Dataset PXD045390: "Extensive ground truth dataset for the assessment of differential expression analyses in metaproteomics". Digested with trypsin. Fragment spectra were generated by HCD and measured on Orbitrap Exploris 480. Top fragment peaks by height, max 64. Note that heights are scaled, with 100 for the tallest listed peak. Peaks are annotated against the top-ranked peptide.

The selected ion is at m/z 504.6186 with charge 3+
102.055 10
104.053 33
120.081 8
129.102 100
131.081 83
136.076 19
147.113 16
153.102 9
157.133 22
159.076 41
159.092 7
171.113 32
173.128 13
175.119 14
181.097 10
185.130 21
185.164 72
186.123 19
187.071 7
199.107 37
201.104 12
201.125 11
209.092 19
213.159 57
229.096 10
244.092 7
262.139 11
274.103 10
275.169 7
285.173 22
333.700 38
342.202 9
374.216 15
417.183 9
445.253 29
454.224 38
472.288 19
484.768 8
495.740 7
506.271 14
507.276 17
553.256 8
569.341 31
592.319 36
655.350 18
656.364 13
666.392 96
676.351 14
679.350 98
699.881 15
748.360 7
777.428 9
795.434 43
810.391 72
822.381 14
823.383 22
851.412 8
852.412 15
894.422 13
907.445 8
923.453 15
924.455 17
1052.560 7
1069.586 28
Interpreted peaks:
- y1, 147.113
- y2, 275.169
- y9, 1069.586
- y12++, 656.364
- y13++, 699.881
- b2, 201.125
- y1-H2O, 129.102
- y9-NH3, 1052.560
- a2, 173.128
- immonium E, 102.055
Ranked matches: {"ISGGKPLEDIQVQK": 0.90}
Elemental formula: C66H114N18O22 | Calculated mass: 1510.8355 Da | Explained intensity: 14% | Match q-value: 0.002 | Observed mass: 1510.834 Da | Order taken from the database: G3-K5, P6-V12
Probably mixed in: TPMSFAGAAR/2 at m/z 504.75, with y1 175.119, b2 199.107, y4 374.216, y5 445.253, y6 592.319, y7 679.350, y8 810.391, y9 907.445